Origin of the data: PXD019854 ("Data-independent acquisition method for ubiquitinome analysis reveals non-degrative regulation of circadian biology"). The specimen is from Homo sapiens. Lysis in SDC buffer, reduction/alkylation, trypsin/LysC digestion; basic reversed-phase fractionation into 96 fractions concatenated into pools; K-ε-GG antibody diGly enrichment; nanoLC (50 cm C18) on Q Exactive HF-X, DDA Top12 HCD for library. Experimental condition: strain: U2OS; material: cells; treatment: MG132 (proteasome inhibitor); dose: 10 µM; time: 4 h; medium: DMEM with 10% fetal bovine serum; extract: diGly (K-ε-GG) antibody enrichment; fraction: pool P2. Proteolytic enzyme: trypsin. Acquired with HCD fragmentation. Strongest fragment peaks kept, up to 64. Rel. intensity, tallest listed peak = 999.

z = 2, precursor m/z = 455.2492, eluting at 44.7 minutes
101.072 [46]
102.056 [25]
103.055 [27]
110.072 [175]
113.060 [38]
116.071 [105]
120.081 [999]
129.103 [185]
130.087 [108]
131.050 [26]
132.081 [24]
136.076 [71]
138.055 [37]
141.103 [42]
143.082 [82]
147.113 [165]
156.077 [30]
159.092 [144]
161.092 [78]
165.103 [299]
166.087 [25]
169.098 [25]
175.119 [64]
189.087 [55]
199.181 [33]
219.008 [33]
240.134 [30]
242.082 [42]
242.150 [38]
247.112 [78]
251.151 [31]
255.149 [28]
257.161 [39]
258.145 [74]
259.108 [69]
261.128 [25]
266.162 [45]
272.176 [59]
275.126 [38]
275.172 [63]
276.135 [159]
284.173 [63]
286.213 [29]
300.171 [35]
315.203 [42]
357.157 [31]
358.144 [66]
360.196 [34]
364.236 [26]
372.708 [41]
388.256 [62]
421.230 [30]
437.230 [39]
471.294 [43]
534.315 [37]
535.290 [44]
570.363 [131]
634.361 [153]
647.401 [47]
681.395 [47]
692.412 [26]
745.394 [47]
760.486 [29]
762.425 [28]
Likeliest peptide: FQVM[Oxidation]IQK [99%]
Modified residues: oxidation on M4
Elemental formula: C41H68N10O11S
Monoisotopic mass: 908.4790 Da
Precursor error: +5.4 ppm
Protein match: Trafficking protein particle complex subunit 6B (TRAPPC6B, Q86SZ2)
Protein's organism: Homo sapiens
Observed mass: 908.484 Da
Peak identities: 101.072 [imm Q], 120.081 [imm F], 129.103 [y_1-18], 130.087 [y_1-17], 147.113 [y_1], 242.150 [internal-IQ], 247.112 [internal-VM[Oxidation]], 257.161 [y_2-18], 258.145 [y_2-17], 259.108 [b_2-17], 261.128 [internal-M[Oxidation]I], 275.172 [y_2], 276.135 [b_2], 360.196 [internal-VM[Oxidation]I], 388.256 [y_3], 471.294 [y_4-64], 535.290 [y_4], 570.363 [y_5-64], 634.361 [y_5], 745.394 [y_6-17], 762.425 [y_6]